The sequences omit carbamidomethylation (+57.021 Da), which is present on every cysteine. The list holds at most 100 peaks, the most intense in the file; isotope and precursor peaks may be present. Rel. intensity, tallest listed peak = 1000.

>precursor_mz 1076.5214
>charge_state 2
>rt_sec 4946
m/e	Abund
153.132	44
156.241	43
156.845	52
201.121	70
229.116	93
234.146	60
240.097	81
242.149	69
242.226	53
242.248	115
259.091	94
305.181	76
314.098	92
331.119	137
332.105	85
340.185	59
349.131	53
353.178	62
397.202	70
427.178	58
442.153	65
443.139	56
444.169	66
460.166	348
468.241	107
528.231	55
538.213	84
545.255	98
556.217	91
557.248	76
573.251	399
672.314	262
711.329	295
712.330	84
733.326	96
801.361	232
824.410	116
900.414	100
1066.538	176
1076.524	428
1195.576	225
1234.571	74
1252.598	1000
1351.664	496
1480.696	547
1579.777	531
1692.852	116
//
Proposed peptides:
  N(+0.98)SEQIVEVGEELINEYASK 0.85
  NSEQ(+0.98)IVEVGEELINEYASK 0.15
Localization is not certain.
Formula: C92H146N22O37; Monoisotopic mass: 2151.0219 Da; Mass error: +2.9 ppm; Matched intensity: 79%; Bonds covered: 13 of 18; Protein match: ER membrane protein complex subunit 2 (EMC2, Q15006); Location: 29-47; Protein's organism: Homo sapiens
Explained peaks for the leading candidate:
ion	m/z
internal-VE-CO	201.121
internal-VE	229.116
y2	234.146
internal-QI	242.149
internal-EE	259.091
y3	305.181
b3-H2O	314.098
b3	332.105
b4-H2O	442.153
b4-NH3	443.139
b4	460.166
y4	468.241
a5	545.255
b5-NH3	556.217
b5	573.251
b6	672.314
y6	711.329
y6 iso1	712.330
b7	801.361
y7	824.410
b8	900.414
y9	1066.538
y10	1195.576
y11-H2O	1234.571
y11	1252.598
y12	1351.664
y13	1480.696
y14	1579.777
y15	1692.852

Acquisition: Material from Homo sapiens was analysed. The sample: strain: HCA2-hTert; material: primary fibroblasts; genotype: ATG7 knockout; treatment: heavy SILAC labeling (13C6 Arg, 13C6 Lys); time: 2 days of labeling; medium: SILAC MEM with 15% dialyzed FBS; setting: confluent quiescent culture. The digesting enzyme was trypsin. Fragmentation = HCD.